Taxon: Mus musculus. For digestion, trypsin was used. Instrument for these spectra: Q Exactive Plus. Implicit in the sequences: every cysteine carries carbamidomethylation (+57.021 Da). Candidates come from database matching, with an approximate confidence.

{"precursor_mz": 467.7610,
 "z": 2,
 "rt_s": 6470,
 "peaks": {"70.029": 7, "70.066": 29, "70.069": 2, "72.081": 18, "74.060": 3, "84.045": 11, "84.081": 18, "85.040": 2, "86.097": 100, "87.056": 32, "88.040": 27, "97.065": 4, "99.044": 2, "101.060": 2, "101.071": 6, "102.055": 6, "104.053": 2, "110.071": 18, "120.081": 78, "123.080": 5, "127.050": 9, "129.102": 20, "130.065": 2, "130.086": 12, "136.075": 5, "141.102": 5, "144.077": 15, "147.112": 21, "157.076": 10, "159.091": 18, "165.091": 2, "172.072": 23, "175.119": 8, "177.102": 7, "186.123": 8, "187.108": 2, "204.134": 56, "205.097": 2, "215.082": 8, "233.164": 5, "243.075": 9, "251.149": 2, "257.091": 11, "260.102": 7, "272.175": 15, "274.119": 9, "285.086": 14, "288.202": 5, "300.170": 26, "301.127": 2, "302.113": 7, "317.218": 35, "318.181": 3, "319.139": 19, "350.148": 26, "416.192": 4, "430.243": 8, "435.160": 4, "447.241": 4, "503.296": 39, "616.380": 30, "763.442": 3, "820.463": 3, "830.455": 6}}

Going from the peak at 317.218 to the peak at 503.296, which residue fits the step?
Gap 186.078: tryptophan (W), residue mass 186.079.

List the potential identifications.
NGFIWIGK [99%]

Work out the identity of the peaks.
84.081 is imm(K-NH3); 86.097 is imm(L/I); 87.056 is a(1)+; 120.081 is imm(F); 129.102 is y(1)-H2O+; 130.086 is y(1)-NH3+; 144.077 is a(2)+; 147.112 is y(1)+; 159.091 is imm(W); 172.072 is b(2)+; 177.102 is int GF-CO; 186.123 is y(2)-H2O+; 187.108 is y(2)-NH3+; 204.134 is y(2)+; 205.097 is int GF; 272.175 is int IW-CO; 300.170 is int IW; 301.127 is b(3)-H2O+; 302.113 is b(3)-NH3+; 317.218 is y(3)+; 318.181 is int GFI; 319.139 is b(3)+; 447.241 is int FIW; 503.296 is y(4)+; 616.380 is y(5)+; 763.442 is y(6)+; 820.463 is y(7)+

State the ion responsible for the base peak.
The peak at m/z 86.097 comes from imm(L/I), that is, the immonium ion of leucine or isoleucine.